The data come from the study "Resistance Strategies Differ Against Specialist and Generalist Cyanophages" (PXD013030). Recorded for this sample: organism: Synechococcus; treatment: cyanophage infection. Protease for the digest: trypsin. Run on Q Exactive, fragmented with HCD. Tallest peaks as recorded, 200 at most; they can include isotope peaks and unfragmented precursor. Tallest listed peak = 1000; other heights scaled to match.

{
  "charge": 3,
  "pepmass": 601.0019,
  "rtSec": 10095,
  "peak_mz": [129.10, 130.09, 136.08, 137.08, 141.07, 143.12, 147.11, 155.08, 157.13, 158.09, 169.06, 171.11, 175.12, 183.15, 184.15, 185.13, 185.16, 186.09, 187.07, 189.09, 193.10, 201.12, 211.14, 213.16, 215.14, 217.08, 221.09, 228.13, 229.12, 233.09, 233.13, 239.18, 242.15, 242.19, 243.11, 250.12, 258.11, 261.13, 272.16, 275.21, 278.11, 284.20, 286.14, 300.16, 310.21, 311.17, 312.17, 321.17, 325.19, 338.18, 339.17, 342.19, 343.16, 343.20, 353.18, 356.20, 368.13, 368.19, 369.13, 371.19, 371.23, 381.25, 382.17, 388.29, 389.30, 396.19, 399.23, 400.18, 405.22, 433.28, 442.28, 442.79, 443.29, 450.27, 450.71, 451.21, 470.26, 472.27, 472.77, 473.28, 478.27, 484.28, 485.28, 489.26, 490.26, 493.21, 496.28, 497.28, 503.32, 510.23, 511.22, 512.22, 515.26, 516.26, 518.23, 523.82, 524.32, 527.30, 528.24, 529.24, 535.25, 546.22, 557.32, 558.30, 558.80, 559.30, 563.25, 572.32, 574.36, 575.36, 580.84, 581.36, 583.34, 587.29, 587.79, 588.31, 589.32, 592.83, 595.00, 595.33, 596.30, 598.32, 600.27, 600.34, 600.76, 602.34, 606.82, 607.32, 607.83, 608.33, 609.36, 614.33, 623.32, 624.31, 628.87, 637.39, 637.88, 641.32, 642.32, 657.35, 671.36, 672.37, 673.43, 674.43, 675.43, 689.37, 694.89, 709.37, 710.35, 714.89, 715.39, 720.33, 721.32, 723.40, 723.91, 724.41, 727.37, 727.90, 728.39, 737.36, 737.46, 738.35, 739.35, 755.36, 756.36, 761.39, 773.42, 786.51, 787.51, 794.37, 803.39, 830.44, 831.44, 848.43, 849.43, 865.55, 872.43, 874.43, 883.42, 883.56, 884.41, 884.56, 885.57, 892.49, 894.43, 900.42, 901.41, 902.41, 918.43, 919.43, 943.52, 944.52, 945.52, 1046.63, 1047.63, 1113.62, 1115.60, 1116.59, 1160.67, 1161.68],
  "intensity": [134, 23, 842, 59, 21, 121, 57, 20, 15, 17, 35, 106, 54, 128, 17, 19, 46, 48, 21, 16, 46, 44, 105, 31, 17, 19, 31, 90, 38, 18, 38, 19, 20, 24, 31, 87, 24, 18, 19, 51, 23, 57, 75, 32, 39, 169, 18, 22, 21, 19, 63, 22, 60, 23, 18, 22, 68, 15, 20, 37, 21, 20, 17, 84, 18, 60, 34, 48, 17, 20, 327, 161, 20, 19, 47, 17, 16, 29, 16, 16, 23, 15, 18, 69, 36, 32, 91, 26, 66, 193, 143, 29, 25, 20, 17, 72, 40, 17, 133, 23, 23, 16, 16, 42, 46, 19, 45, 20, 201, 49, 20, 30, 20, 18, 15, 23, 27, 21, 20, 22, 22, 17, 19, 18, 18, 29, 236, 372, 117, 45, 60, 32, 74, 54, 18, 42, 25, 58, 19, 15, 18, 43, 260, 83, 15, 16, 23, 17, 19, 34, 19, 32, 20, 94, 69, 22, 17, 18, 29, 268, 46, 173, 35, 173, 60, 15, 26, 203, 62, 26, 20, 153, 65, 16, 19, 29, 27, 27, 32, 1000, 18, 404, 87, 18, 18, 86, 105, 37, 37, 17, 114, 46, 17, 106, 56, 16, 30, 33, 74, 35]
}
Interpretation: QGGLGDINYPLVADLKK
P(correct): 0.99
Modifications: none; Explained intensity: 70%; Bonds covered: 15 of 16; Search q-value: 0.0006; Precursor neutral mass: 1799.984 Da; Termini: one end was not made by the enzyme
Ion assignments: y1 +K = 147.11; y2 +K = 275.21; y3 +L = 388.29; y4 +D = 503.32; y5 +A = 574.36; y6 +V = 673.43; y7 +L = 786.51; y8 +P = 883.56; y8 2+ = 442.28; y9 +Y = 1046.63; y9 2+ = 523.82; y10 +N = 1160.67; y10 2+ = 580.84; y12 2+ +DI = 694.89; y13 2+ +G = 723.40; b2 +QG = 186.09; b3 +G = 243.11; b4 +L = 356.20; b6 +GD = 528.24; b7 +I = 641.32; b8 +N = 755.36; b9 +Y = 918.43; y1-H2O = 129.10; y1-NH3 = 130.09; y8-H2O = 865.55; y8-H2O 2+ = 433.28; y10-NH3 2+ = 572.32; y11-NH3 2+ = 628.87; y13-NH3 2+ = 714.89; b2-NH3 = 169.06; b4-H2O = 338.18; b4-NH3 = 339.17; b5-NH3 = 396.19; b6-H2O = 510.23; b6-NH3 = 511.22; b7-H2O = 623.32; b7-NH3 = 624.31; b8-H2O = 737.36; b8-NH3 = 738.35; b9-H2O = 900.42; b9-NH3 = 901.41; a2 = 158.09; a8 = 727.37; p-H2O 3+ = 595.00; int GL-CO = 143.12; int GL = 171.11; int PL-CO = 183.15; int LV-CO = 185.16; int AD = 187.07; int DI-CO = 201.12; int PL = 211.14; int LV = 213.16; int IN = 228.13; int DI = 229.12; int YP-CO = 233.13; int LK = 242.19; int NY-CO = 250.12; int YP = 261.13; int NY = 278.11; int LVA = 284.20; int LGD = 286.14; int ADL = 300.16; int PLV = 310.21; int DIN = 343.16; int PLVA = 381.25; int LGDI = 399.23; int GDIN = 400.18; int YPLV = 473.28; int PLVAD = 496.28; int PLVADL = 609.36; Y immonium = 136.08; Y immonium isotope = 137.08; int PL-CO isotope = 184.15; y3 isotope = 389.30; y8 2+ isotope = 442.79; y8 2+ 2nd isotope = 443.29; int PLVAD isotope = 497.28; b6-NH3 isotope = 512.22; y9 2+ isotope = 524.32; b6 isotope = 529.24; y5 isotope = 575.36; p-H2O 3+ isotope = 595.33; b7 isotope = 642.32; y6 isotope = 674.43; y6 2nd isotope = 675.43; y13-NH3 2+ isotope = 715.39; y13 2+ isotope = 723.91; y13 2+ 2nd isotope = 724.41; b8-NH3 isotope = 739.35; b8 isotope = 756.36; y7 isotope = 787.51; y8 isotope = 884.56; y8 2nd isotope = 885.57; b9-NH3 isotope = 902.41; b9 isotope = 919.43; y9 isotope = 1047.63; y10 isotope = 1161.68